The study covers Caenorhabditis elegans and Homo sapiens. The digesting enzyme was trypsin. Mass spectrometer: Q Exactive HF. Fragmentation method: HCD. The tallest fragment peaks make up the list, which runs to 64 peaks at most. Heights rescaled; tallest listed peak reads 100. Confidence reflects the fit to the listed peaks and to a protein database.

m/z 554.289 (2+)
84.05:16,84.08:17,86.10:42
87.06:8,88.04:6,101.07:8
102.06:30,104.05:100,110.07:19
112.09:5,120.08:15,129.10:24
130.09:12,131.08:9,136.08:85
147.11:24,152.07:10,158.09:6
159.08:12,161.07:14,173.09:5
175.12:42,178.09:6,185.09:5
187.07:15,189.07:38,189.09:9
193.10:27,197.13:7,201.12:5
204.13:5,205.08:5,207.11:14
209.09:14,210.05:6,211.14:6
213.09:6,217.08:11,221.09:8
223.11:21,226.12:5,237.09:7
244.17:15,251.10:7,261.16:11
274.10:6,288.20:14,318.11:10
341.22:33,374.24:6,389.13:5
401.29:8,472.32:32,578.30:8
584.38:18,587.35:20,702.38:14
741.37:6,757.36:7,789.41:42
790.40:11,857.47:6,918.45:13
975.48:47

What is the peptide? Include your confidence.
YSSADPLLNK
Estimated confidence: 0.98
Next best: -

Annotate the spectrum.
147.11 y(1) +K
261.16 y(2) +N
374.24 y(3) +L
584.38 y(5) +PL
251.10 b(2) +YS
129.10 y(1)-H2O
130.09 y(1)-NH3
223.11 a(2)
274.10 int SAD
341.22 int LLN
84.08 imm. K-NH3
86.10 imm. L/I
87.06 imm. N
88.04 imm. D
136.08 imm. Y
Probably mixed in: MGESDDAILR, charge 2, m/z 553.76; its peaks: y(1) 175.12, b(2) 189.07, y(2) 288.20, b(3) 318.11, y(3) 401.29, y(4) 472.32, y(5) 587.35, y(6) 702.38, y(7) 789.41, y(8) 918.45, y(9) 975.48